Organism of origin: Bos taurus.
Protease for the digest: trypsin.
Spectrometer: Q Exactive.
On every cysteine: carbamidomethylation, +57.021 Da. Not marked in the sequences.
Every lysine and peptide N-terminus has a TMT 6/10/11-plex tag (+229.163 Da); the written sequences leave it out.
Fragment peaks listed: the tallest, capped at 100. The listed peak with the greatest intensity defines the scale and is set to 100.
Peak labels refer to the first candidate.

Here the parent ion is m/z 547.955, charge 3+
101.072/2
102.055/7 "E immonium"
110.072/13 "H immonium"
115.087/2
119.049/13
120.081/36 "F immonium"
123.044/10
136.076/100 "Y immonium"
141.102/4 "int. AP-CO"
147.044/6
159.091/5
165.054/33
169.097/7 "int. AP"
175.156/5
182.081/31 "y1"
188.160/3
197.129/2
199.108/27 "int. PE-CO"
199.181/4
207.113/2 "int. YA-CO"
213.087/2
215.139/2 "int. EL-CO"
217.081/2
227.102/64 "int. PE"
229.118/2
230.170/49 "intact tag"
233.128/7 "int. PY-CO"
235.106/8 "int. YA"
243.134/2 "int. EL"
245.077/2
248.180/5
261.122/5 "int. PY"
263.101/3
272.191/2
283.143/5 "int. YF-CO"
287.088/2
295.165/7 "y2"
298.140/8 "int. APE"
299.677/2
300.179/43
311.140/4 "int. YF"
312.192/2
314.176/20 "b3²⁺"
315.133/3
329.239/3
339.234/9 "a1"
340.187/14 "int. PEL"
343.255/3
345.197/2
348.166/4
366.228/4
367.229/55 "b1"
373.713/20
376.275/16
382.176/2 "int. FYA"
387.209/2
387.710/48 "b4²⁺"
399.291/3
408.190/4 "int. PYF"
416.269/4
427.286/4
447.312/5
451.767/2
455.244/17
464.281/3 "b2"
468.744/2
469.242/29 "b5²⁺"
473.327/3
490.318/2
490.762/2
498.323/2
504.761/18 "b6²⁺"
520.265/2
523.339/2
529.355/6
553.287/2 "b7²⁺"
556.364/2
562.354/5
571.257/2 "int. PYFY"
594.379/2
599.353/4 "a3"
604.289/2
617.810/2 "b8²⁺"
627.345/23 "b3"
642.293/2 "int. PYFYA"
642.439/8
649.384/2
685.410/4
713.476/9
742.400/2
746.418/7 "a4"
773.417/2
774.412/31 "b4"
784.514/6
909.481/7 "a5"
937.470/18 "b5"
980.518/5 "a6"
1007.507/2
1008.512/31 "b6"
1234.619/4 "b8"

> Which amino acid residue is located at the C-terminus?
That is tyrosine (Y).

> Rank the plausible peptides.
* HPYFYAPELLY | 0.99

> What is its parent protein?
Albumin (ALB, P02769), residues 169 to 179.

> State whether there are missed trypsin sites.
No site was missed.

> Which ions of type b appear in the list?
b1, b2, b3, b4, b5, b6, b7 and b8.

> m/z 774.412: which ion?
mz=774.412; ion=b4; description=the first 4 residues (HPYF), charge 1+